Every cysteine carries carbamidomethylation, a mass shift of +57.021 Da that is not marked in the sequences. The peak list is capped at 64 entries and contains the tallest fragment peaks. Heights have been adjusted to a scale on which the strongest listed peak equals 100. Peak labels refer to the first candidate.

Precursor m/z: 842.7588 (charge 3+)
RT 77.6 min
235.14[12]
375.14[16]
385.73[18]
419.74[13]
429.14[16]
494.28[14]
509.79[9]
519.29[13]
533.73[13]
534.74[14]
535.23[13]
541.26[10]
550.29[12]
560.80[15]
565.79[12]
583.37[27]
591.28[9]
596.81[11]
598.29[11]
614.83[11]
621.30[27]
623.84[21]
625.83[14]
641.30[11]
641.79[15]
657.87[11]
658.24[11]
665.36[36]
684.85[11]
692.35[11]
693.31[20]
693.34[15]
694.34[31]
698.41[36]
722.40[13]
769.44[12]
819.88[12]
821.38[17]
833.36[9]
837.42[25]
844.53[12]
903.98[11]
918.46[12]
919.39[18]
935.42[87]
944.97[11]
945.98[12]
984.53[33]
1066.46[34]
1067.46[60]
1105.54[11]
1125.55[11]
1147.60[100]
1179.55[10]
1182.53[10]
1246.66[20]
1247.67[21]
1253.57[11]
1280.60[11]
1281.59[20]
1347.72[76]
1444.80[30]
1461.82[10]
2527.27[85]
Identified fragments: y6 621.30 | y7 +A 692.35 | y8 +E 821.38 | y9 +N 935.42 | y10 +M 1066.46 | y10 2+ 533.73 | y11 +I 1179.55 | y12 +T 1280.60 | b5 583.37 | b6 +D 698.41 | b7 +A 769.44 | b9 +SQ 984.53 | b10 +Y 1147.60 | b11 +V 1246.66 | b11 2+ 623.84 | b12 +T 1347.72 | b8-H2O 2+ 419.74 | b10-NH3 2+ 565.79 | b11-H2O 2+ 614.83 | b12-H2O 2+ 665.36 | b13-NH3 2+ 722.40 | b17-NH3 2+ 944.97 | MNE internal 375.14 | b11 iso1 1247.67
Interpretation: KIDLLDASQYVTIMNEAYT[Dehydrated]NGGK (prob. 0.85)
Molecular formula: C111H176N28O37S | Calculated mass: 2525.2472 Da | Precursor error: +2.9 ppm | Bond coverage: 12 of 22 | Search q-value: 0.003 | From protein: TonB-linked outer membrane protein, SusC/RagA family (SAMN05444388_101374, A0A1M5GE35) | Residues: 251-273 | Stretches of unproven order: K1-L5, S8-Q9, Y18-K23

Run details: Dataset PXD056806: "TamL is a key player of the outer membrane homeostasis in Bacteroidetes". The material is from Flavobacterium johnsoniae. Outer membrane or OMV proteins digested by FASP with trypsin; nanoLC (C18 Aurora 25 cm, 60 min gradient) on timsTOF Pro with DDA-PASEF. Sample conditions: medium: CYE medium. Digestion enzyme: trypsin. The data come from timsTOF Pro.